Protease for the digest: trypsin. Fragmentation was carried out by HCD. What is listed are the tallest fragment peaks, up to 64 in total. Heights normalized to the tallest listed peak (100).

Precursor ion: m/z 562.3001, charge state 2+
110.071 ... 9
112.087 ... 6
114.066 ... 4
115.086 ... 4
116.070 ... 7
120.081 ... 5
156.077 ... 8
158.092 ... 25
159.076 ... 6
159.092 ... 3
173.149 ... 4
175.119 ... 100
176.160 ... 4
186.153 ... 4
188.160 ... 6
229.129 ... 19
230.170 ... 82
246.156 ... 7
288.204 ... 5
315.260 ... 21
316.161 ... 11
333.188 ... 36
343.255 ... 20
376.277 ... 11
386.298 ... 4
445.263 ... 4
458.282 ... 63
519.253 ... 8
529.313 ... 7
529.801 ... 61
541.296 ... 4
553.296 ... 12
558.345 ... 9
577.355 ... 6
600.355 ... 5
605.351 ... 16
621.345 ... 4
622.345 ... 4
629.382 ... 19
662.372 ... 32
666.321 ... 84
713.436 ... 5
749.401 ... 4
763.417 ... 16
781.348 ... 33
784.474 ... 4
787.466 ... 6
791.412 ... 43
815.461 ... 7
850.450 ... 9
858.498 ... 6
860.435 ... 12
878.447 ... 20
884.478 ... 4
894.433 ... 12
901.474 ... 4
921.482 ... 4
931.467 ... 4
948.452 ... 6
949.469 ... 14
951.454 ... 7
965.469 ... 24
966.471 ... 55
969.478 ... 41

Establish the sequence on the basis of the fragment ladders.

Precursor at m/z 562.3001 and 2+, hence neutral mass 1122.586 Da.

y-ion series, C-terminus onward, starting at 19.018 (water plus a proton):
y1 175.119: +156.101 = R
y2 246.156: +71.037 = A
y3 333.188: +87.032 = S
y 519.253: +186.065 = maybe W, or A + D, or E + G; order not shown
y 666.321: +147.068 = F
y 781.348: +115.027 = D
Subtract the last y ion from the whole peptide (MH+): 342.24 = L/I with the terminal +229.16

b ladder, read from the N-terminal end, beginning with a proton (1.007):
b1 343.255: +342.248 = L/I with the terminal +229.16
b2 458.282: +115.027 = D
b3 605.351: +147.069 = F
b4 662.372: +57.021 = G
b5 791.412: +129.040 = E
b6 878.447: +87.035 = S
Between the last b ion and the whole peptide (MH+ - H2O): 227.14 = maybe A + R, or L/I + N, or Q + V; order not shown

The peptide (tmt)-IDFGESAR is the match, with a theoretical mass of 1122.587 Da. The masses do not tell L from I, so that choice is not read from the ladders.

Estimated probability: 99%
Matched peaks: 175.119 -> y1; 666.321 -> y6; 230.170 -> whole tag; 458.282 -> b2; 791.412 -> b5; 333.188 -> y3; 781.348 -> y7; 662.372 -> b4; 158.092 -> y1-NH3; 315.260 -> a1; 878.447 -> b6; 343.255 -> b1; 229.129 -> y2-NH3; 605.351 -> b3; 763.417 -> a5; 553.296 -> precursor-H2O++; 860.435 -> b6-H2O; 316.161 -> y3-NH3; 850.450 -> a6; 519.253 -> y5; 246.156 -> y2; 159.076 -> internal SA; 112.087 -> imm. R-NH3; 577.355 -> a3; 120.081 -> imm. F; 931.467 -> b7-H2O